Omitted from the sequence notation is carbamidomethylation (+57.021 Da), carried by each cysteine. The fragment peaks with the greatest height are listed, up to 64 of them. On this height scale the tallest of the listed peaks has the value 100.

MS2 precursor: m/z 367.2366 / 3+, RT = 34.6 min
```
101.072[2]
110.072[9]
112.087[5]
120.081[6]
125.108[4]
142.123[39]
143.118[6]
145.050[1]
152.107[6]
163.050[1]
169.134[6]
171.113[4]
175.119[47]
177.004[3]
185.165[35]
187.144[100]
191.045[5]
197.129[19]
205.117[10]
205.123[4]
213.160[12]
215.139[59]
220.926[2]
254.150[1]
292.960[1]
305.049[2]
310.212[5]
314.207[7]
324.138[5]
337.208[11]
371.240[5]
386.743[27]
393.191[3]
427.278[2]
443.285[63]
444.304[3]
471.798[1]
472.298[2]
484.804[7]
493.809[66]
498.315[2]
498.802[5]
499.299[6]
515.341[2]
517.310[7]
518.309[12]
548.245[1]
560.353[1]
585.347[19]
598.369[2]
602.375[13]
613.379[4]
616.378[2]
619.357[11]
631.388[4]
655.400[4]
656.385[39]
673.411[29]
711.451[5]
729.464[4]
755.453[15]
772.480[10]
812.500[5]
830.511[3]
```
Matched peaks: y1 175.119; y3 444.304; y4 515.341; y5 602.375; y6 673.411; y6(2+) 337.208; y7 772.480; y7(2+) 386.743; y8(2+) 443.285; y9(2+) 493.809; b2 215.139; y3-NH3 427.278; y4-NH3 498.315; y5-NH3 585.347; y6-H2O 655.400; y6-NH3 656.385; y7-NH3 755.453; y9-H2O(2+) 484.804; b2-H2O 197.129; b3-H2O 310.212; a2 187.144; int VA-CO 143.118; int VA 171.113; int LV-CO 185.165; int LV 213.160; int TLV 314.207; R-NH3 immonium 112.087
Best candidate: ITLVASALRR (99%)
Modified residues: none
Formula: C48H90N16O13
Calculated monoisotopic mass: 1098.6873 Da
Mass error: +0.6 ppm
Share of listed intensity explained: 76%
Bond coverage: 8 of 9
Source protein: EZH inhibitory protein (EZHIP, Q86X51)
Residues: 217-226
Taxon: Homo sapiens

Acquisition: Origin (species): Homo sapiens. Sample details: strain: U2OS; material: cells; method: Q Exactive HF. Protease: trypsin. The data were collected using HCD fragmentation.